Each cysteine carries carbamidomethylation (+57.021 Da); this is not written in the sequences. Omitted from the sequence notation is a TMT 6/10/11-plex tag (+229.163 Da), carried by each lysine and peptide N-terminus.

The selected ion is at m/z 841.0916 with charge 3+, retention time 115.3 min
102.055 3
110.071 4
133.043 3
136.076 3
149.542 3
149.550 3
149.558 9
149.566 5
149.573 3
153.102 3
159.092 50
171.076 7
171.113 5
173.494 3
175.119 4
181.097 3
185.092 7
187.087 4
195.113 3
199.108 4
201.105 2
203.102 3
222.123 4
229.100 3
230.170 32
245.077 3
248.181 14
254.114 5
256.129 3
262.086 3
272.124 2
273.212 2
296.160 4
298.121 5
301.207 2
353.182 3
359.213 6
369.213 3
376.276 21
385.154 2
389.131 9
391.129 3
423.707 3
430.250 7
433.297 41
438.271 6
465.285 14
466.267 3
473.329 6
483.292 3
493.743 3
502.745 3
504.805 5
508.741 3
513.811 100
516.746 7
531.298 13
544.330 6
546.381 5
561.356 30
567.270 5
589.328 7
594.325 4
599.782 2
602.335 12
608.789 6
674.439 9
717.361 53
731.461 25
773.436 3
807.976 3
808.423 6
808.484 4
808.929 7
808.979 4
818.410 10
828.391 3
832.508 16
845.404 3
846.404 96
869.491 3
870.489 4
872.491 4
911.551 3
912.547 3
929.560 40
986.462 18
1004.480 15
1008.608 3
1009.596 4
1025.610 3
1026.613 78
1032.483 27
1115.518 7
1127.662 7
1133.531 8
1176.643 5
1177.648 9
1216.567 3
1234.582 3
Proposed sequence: EATADEWTTCTPPTGLQGK
P(correct): 99%
Elemental formula: C103[13C]8H175N25[15N]2O37S
Theoretical neutral mass: 2520.2572 Da
Precursor mass error: -1.7 ppm
Explained intensity: 76%
Backbone bonds with an ion: 18 of 18
Observed mass: 2520.253 Da
Residues the ladder does not order: none
Assigned peaks: Imm-E 102.055, Imm-C(cam) 133.043, Imm-W 159.092, internal GL 171.113, internal TP-H2O 181.097, internal TT-H2O 185.092, internal PP 195.113, internal TP 199.108, internal TT 203.102, cleaved tag 230.170, internal DE 245.077, internal PTG 256.129, internal TC 262.086, internal TPP 296.160, internal PPTG 353.182, b(1) 359.213, internal PTGL 369.213, y(1) 376.276, b(2) 430.250, y(2) 433.297, y(7)^2+ 465.285, internal PPTGL 466.267, y(8)-H2O^2+ 504.805, y(8)^2+ 513.811, b(3) 531.298, y(3)-NH3 544.330, y(3) 561.356, internal PPTGLQ 594.325, b(4) 602.335, y(4) 674.439, b(5) 717.361, y(5) 731.461, a(6) 818.410, b(6)-H2O 828.391, y(6) 832.508, b(6) 846.404, y(7)-H2O 911.551, y(7)-H2O M+1 912.547, y(7) 929.560, y(8)-H2O 1008.608, y(8)-NH3 1009.596, y(8) 1026.613, b(7) 1032.483, b(8)-H2O 1115.518, y(9) 1127.662, b(8) 1133.531, b(9)-H2O 1216.567, b(9) 1234.582

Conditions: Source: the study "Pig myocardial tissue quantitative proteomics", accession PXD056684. Sample organism: Sus scrofa domesticus. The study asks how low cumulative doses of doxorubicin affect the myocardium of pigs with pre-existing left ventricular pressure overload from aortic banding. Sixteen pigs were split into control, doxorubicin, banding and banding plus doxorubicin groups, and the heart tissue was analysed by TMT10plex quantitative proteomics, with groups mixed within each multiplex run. The digesting enzyme was trypsin. Data were collected with HCD fragmentation on Orbitrap Fusion.